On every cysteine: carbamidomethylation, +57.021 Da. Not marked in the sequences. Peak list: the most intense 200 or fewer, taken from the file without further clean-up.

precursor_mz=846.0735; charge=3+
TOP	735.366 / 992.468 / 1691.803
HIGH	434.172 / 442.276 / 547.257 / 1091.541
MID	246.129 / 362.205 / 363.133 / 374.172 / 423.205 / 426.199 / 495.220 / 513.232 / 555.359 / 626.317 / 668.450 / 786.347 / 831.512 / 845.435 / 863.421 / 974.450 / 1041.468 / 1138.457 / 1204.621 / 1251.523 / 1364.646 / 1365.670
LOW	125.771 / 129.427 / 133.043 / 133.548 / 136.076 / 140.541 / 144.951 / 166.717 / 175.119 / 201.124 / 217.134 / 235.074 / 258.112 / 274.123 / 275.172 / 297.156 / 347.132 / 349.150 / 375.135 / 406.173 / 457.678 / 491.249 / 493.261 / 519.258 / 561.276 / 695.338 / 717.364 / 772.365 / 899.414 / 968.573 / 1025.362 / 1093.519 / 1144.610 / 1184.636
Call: SM[Oxidation]QALPAGAESLCIVEQPFESGAK 99%
Calculated mass: 2535.1985 Da
Mass error: +0.1 ppm
Explained intensity: 63%
Cleavages seen: 14 of 23
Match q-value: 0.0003
Precursor neutral mass: 2535.199 Da
Stretches of unproven order: S1-M2, P6-G8, A9-L12, P18-F19, G22-K24
Fragment annotation: 275.172 y3, 362.205 y4, 491.249 y5, 246.129 y5²⁺, 735.366 y7, 863.421 y8, 992.468 y9, 1091.541 y10, 1204.621 y11, 1364.646 y12, 235.074 b2, 363.133 b3, 434.172 b4, 547.257 b5, 772.365 b8, 201.124 y2-NH3, 717.364 y7-H2O, 423.205 y8-H2O²⁺, 974.450 y9-H2O, 1041.468 b11-H2O, 406.173 a4, 519.258 a5, 274.123 internal LC, 297.156 internal PAGA, 374.172 internal PFE, 426.199 internal PAGAE, 513.232 internal PAGAES, 133.043 imm. C(cam)

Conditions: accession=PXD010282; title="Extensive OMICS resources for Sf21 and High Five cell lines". The study's record names Spodoptera frugiperda and Trichoplusia ni. Experimental condition: strain: High Five; material: cells; extract: tryptic peptides, high pH reversed-phase prefractionated; method: MaxQuant Andromeda peak list, HCD FTMS. Digestion of the proteins employed trypsin. Fragment peaks have been charge-reduced to 1+ wherever their charge could be determined.